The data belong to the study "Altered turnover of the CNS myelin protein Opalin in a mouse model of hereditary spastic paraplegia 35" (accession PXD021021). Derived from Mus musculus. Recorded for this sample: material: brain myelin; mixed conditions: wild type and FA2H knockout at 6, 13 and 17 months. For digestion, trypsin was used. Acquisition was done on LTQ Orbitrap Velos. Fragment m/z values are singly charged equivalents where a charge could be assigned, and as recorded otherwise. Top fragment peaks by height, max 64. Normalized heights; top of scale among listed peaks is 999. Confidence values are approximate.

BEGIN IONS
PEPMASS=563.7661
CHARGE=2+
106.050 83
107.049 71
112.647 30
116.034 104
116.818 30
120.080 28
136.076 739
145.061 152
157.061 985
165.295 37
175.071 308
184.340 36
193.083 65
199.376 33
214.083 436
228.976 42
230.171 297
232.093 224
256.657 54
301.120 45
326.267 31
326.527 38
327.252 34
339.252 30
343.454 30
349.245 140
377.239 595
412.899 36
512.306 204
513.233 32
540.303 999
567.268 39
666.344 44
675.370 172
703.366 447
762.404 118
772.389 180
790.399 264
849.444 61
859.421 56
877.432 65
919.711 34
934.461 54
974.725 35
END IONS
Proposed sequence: (tmt)-FYYSSGSS (confident, 99%)
PTMs: a TMT 6/10/11-plex tag on the N-terminus
Elemental formula: C49[13C]4H72N9[15N]O17
Theoretical neutral mass: 1125.5181 Da
Precursor error: -0.4 ppm
Share of listed intensity explained: 69%
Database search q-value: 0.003
Species: Mus musculus
Residues whose order the peaks leave open: none
Labelled peaks:
- y1 +S, 106.050
- y2 +S, 193.083
- b1 +(tmt)-F, 377.239
- b2 +Y, 540.303
- b3 +Y, 703.366
- b4 +S, 790.399
- b5 +S, 877.432
- b6 +G, 934.461
- y2-H2O, 175.071
- y3-H2O, 232.093
- b4-H2O, 772.389
- b5-H2O, 859.421
- a1, 349.245
- a2, 512.306
- a3, 675.370
- a4, 762.404
- SG internal, 145.061
- immonium F, 120.080
- immonium Y, 136.076
- intact tag, 230.171